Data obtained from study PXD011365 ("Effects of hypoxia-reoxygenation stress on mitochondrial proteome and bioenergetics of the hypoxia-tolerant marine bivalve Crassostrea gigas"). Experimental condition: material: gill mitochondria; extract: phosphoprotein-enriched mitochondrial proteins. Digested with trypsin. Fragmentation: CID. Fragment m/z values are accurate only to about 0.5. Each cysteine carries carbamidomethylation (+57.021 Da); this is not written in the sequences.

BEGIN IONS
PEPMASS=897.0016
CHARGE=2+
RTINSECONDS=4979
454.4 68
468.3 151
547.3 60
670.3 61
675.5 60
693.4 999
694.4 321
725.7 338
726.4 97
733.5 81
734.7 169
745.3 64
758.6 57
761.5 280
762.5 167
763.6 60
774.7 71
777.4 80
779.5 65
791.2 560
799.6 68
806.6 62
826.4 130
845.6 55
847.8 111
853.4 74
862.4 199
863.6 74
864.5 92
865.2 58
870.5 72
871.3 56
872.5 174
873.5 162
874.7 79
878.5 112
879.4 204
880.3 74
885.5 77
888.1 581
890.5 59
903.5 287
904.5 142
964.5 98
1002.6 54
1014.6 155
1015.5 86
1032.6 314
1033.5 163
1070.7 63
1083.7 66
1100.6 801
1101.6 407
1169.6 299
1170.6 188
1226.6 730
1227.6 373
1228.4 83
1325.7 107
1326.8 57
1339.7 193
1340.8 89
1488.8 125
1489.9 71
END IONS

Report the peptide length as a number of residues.
Residue count: 16.

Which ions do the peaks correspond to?
468.3 y4, 693.4 y6 +PQ, 806.6 y7 +L, 903.5 y8 +P, 1032.6 y9 +E, 1169.6 y10 +H, 1226.6 y11 +G, 1339.7 y12 +L, 670.3 y12^2+, 734.7 y13^2+ +Q, 791.2 y14^2+ +I, 847.8 y15^2+ +L, 454.4 b4, 761.5 b7 +LGH, 890.5 b8 +E, 1100.6 b10 +PL, 1325.7 b12 +PQ, 1488.8 b13 +Y, 675.5 y6-18, 885.5 y8-18, 1014.6 y9-18, 872.5 b8-18, 1083.7 b10-17, 733.5 a7, 888.1 parent-18^2+, 694.4 y6 M+1, 762.5 b7 M+1, 904.5 y8 M+1, 1033.5 y9 M+1, 1101.6 b10 M+1, 1170.6 y10 M+1, 1227.6 y11 M+1, 1326.8 b12 M+1, 1340.8 y12 M+1, 1489.9 b13 M+1

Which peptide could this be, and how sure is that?
- VLIQLGHEPLPQYSAK 0.99

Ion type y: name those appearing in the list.
y4, y6, y7, y8, y9, y10, y11, y12, y13, y14 and y15.